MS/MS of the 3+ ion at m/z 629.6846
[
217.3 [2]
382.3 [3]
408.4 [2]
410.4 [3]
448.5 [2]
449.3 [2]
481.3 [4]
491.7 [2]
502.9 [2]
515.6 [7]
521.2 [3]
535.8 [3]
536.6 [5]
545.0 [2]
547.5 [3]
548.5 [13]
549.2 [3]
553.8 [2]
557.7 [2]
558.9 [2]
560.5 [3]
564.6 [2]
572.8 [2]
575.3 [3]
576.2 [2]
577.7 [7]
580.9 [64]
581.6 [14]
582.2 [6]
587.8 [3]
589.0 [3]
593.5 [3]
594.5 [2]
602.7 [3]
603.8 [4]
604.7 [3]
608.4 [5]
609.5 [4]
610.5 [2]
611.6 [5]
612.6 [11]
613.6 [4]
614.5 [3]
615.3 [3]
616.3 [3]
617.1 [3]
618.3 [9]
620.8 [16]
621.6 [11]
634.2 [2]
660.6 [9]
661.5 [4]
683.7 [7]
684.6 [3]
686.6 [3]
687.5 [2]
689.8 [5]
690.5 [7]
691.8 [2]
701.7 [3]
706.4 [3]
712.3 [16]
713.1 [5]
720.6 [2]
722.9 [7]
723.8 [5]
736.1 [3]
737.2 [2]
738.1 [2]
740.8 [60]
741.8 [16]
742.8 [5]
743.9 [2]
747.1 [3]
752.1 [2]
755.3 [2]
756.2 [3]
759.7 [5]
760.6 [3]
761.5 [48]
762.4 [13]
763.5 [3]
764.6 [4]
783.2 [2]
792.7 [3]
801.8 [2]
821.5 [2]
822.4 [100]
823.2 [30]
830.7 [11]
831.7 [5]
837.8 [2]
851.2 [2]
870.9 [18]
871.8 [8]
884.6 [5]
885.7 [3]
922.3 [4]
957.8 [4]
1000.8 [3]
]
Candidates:
1. FPYGGVILRPGFIHGTR 95%
PTMs: none
Elemental formula: C90H135N25O20
Theoretical neutral mass: 1886.0315 Da
Explained intensity: 37%
Bonds covered: 3 of 16
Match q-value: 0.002
Fragment matches: 822.4 = y15^2, 580.9 = y16^3, 740.8 = y14^2, 870.9 = y16^2, 712.3 = y13^2 or y6-H2O, 548.5 = y15^3

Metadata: The sample derives from Selaginella moellendorffii. Sample details: run type: fraction series; material: green tissue; extract: native protein extract, size exclusion chromatography; fraction: SEC fraction 20. The protein sample was treated with trypsin for digestion. Spectra were acquired on Orbitrap Fusion Lumos. Expect fragment mass errors of up to 0.5 m/z.